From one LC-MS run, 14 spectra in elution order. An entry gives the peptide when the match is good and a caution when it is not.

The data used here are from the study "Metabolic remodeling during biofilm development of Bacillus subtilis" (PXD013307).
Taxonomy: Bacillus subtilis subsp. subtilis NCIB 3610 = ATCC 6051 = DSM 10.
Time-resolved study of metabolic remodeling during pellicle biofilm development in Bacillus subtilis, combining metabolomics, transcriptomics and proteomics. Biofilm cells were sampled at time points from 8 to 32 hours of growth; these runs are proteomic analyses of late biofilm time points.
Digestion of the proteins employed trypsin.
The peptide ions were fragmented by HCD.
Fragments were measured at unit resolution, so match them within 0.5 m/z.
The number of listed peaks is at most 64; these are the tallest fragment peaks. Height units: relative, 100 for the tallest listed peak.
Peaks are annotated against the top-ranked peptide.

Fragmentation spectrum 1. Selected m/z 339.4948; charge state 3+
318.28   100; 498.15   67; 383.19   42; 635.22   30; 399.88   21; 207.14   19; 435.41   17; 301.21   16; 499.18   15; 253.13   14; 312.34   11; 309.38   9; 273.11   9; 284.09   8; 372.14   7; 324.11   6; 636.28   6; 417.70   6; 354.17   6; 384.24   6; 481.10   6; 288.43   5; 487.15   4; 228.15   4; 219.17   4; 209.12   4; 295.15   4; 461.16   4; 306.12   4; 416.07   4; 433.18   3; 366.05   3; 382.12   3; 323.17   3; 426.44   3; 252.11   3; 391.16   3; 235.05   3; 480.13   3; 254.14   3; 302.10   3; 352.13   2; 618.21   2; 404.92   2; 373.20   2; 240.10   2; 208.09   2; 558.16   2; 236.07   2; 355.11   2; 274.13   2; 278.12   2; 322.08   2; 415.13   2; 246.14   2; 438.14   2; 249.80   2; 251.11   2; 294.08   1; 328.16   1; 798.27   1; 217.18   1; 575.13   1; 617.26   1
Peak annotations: -
Assignment: unidentified

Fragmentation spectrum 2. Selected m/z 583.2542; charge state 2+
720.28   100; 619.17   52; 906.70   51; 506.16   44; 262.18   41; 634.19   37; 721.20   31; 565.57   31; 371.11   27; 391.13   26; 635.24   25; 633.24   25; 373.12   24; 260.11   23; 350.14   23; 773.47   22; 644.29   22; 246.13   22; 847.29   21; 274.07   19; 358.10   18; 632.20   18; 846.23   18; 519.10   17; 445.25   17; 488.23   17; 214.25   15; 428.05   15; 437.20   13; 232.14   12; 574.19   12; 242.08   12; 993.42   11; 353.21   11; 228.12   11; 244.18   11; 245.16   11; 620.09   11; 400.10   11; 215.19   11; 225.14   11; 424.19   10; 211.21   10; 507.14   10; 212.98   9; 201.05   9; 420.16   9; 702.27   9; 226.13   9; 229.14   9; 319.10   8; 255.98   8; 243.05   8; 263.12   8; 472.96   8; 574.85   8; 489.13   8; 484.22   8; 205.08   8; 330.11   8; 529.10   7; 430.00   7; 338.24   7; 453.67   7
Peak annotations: y2 = 262.18, y3 = 391.13, y4 = 506.16, y5 = 619.17, y6 = 720.28, y7 = 906.70, y7²⁺ = 453.67, y8 = 993.42, b3 = 260.11, y2-H2O = 244.18, y3-H2O = 373.12, y6-H2O = 702.27, b3-H2O = 242.08, b4-H2O = 428.05, b5-H2O = 529.10, a3 = 232.14, y4-H2O or y8-H2O²⁺ = 488.23, parent-H2O²⁺ = 574.19, y4 iso1 = 507.14, y5 iso1 = 620.09, y6 iso1 = 721.20
Assignment: DGSWTLDEDK, 0.99
Chemical formula: C49H72N12O21 | Monoisotopic mass: 1164.4935 Da | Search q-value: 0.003

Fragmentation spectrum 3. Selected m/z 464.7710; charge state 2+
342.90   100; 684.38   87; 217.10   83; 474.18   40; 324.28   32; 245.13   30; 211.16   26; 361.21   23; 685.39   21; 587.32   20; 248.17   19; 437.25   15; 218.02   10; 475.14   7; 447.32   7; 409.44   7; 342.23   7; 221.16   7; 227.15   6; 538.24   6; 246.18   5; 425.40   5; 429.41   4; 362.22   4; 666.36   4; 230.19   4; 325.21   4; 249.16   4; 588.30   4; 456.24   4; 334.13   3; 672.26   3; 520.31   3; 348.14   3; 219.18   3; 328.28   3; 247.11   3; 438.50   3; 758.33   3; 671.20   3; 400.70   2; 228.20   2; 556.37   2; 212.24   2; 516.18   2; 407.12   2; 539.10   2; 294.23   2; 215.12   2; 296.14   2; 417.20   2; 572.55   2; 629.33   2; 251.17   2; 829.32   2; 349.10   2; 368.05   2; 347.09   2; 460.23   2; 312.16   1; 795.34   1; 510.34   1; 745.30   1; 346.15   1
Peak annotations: y2 = 248.17, y3 = 361.21, y4 = 474.18, y5 = 587.32, y6 = 684.38, y6²⁺ = 342.90, b2 = 245.13, b3 = 342.23, y2-H2O = 230.19, y6-H2O = 666.36, b2-H2O = 227.15, b3-H2O = 324.28, b4-H2O = 437.25, a2 = 217.10, y3 iso1 = 362.22, y4 iso1 = 475.14, y5 iso1 = 588.30, y6 iso1 = 685.39
Assignment: DEPIILTK, 0.95
Chemical formula: C42H73N9O14 | Monoisotopic mass: 927.5277 Da | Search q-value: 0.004

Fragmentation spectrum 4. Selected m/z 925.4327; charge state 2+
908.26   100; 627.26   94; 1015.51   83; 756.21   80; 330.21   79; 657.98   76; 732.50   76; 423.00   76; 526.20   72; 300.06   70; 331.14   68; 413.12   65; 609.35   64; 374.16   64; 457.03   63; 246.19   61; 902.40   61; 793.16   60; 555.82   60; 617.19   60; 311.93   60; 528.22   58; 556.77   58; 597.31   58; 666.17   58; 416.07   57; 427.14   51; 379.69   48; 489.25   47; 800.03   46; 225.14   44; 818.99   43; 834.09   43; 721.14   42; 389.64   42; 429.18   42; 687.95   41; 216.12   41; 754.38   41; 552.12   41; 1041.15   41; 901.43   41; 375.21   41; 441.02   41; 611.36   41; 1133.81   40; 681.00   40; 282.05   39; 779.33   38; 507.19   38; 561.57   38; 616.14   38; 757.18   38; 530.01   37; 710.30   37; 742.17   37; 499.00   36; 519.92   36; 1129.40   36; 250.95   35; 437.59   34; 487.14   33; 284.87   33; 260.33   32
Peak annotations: y2 = 246.19, y4 = 374.16, y6 = 617.19, y9 = 901.43, y11 = 1129.40, b4 = 423.00, b7 = 721.14, b6-H2O = 616.14
Assignment: DGSYNPSDIGINNEGAVK, 0.55; or something unlisted, 0.45

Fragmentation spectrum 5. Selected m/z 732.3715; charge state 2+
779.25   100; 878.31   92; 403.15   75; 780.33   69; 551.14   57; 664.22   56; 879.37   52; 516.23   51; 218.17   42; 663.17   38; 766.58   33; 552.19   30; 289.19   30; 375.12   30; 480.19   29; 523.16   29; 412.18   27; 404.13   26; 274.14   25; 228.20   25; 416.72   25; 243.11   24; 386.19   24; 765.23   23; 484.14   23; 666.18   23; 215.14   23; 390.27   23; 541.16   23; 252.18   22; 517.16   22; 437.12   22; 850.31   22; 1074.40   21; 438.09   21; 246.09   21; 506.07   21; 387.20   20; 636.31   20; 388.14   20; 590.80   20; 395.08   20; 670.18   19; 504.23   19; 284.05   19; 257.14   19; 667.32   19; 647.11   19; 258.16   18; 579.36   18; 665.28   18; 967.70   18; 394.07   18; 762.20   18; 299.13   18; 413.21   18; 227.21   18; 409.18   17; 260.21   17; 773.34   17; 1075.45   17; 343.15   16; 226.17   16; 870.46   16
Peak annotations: -
Assignment: no peptide assigned

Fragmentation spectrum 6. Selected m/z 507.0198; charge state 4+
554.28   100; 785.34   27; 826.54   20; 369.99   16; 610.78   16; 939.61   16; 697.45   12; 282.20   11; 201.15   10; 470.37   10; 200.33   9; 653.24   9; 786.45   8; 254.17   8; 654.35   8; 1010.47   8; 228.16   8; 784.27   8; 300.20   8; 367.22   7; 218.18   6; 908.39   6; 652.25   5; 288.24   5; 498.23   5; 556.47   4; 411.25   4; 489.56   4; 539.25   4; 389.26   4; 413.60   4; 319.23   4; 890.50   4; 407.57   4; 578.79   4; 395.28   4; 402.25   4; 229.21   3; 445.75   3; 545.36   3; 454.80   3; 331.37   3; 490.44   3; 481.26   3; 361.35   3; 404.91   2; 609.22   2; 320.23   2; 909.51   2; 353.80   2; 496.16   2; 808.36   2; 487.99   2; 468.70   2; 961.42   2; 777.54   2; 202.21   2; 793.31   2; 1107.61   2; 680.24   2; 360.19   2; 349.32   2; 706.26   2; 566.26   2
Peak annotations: -
Assignment: no reliable match

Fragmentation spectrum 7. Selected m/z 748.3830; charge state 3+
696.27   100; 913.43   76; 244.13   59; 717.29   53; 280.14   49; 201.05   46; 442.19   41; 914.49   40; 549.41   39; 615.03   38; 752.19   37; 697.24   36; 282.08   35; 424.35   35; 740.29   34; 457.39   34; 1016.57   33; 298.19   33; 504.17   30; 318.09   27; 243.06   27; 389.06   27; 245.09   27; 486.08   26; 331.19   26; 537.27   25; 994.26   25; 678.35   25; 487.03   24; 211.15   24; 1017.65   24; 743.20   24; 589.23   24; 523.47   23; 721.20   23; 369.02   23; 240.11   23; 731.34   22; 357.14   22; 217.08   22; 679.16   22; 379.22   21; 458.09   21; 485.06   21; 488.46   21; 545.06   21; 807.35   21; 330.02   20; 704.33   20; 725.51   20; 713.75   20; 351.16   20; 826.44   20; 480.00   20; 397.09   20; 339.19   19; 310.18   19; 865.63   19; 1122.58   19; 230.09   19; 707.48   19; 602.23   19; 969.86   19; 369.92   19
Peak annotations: -
Assignment: none found

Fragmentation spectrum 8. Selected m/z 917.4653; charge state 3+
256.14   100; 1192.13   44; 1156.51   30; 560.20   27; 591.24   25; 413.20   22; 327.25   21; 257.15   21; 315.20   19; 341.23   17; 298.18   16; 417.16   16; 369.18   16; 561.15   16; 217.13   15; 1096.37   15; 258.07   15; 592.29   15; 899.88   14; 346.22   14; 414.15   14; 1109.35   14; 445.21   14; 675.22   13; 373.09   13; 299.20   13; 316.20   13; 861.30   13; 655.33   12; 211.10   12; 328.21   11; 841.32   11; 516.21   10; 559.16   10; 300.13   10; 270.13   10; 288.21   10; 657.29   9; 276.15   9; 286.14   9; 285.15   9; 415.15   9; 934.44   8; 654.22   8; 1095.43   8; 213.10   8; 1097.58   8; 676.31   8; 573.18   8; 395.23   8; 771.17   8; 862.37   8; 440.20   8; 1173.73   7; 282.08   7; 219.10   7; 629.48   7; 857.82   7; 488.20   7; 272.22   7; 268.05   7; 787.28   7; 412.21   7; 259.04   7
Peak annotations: -
Assignment: unidentified

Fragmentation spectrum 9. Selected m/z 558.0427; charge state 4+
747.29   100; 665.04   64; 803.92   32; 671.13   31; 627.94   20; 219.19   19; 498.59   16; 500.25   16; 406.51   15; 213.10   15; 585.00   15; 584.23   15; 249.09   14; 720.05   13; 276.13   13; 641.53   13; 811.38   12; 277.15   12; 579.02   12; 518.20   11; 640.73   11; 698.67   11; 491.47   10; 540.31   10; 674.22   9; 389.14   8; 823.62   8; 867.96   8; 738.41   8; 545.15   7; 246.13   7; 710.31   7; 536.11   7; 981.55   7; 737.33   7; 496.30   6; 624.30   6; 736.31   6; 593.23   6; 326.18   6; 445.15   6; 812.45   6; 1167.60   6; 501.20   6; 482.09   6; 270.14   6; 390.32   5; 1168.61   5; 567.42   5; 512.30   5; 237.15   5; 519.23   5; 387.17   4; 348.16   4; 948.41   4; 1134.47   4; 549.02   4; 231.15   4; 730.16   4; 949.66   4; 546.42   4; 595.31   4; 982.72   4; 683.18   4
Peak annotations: -
Assignment: no confident match

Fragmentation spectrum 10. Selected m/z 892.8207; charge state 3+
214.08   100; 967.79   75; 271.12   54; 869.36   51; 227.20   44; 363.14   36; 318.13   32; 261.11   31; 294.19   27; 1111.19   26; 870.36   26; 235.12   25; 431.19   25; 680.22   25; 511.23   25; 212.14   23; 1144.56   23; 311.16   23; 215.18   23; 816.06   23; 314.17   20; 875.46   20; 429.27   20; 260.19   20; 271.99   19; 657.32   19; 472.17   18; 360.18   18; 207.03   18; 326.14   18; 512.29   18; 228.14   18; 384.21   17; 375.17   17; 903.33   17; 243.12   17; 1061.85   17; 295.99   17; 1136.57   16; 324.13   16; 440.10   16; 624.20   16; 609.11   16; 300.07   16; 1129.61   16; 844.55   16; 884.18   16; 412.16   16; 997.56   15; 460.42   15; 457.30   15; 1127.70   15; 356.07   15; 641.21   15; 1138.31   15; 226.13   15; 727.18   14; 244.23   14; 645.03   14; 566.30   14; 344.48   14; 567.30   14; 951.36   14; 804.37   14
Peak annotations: -
Assignment: none found

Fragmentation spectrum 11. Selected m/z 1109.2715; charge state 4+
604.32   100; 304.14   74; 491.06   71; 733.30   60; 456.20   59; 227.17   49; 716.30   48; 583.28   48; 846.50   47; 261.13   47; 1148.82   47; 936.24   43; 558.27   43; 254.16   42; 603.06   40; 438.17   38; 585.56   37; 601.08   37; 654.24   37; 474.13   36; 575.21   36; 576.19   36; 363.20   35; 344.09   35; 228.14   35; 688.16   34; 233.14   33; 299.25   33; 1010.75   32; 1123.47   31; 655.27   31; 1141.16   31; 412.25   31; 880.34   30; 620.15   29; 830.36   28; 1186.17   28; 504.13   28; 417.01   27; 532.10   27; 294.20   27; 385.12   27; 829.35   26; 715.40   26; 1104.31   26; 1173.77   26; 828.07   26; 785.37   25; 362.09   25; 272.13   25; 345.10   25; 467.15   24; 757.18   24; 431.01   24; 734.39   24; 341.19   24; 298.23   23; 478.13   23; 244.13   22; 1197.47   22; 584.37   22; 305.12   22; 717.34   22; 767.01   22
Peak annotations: -
Assignment: unidentified

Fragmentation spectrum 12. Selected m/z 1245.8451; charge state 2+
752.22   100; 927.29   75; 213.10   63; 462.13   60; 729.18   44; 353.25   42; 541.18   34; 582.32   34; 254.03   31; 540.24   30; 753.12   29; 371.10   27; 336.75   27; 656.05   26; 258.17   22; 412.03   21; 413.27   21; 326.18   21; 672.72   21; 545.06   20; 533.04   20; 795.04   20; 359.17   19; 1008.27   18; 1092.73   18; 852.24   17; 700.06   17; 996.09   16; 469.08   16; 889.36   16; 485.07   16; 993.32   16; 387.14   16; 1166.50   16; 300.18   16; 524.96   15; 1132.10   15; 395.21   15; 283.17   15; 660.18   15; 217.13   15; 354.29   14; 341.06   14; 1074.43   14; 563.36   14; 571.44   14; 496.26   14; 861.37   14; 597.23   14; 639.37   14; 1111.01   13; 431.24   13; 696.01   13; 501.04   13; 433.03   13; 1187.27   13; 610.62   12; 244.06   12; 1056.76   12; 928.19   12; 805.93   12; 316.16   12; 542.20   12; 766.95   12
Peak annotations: -
Assignment: no reliable match

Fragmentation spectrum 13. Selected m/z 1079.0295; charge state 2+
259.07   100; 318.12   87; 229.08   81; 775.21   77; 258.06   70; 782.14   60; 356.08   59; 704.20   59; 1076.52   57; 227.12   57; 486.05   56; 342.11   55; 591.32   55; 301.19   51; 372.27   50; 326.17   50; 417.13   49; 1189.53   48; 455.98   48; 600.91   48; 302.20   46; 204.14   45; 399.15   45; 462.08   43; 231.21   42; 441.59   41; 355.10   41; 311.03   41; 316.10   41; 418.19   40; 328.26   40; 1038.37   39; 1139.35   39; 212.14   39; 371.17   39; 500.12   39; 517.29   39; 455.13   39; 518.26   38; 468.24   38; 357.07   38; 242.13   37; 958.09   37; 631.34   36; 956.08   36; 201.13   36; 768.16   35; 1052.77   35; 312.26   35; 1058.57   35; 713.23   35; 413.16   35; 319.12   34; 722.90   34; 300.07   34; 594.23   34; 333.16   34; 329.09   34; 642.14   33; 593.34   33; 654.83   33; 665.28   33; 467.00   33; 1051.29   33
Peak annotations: y3 = 318.12, y13 = 1189.53, b7 = 768.16
Assignment: VYVEGYGEATAGDTGGAIKGNK, 0.30; or something unlisted, 0.70

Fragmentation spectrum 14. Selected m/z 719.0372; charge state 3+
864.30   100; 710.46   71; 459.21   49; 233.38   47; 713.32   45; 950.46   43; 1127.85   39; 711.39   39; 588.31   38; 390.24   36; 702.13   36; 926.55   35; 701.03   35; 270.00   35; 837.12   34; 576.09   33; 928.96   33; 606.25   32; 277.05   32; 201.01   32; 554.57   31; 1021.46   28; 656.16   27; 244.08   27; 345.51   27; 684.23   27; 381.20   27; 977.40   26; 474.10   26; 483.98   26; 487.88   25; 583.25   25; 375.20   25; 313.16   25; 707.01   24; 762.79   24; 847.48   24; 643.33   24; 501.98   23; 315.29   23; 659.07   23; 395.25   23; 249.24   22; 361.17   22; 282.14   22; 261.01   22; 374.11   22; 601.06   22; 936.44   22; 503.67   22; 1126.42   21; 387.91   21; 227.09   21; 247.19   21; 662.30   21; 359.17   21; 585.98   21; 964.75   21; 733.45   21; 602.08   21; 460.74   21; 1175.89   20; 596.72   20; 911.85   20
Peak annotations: -
Assignment: no confident match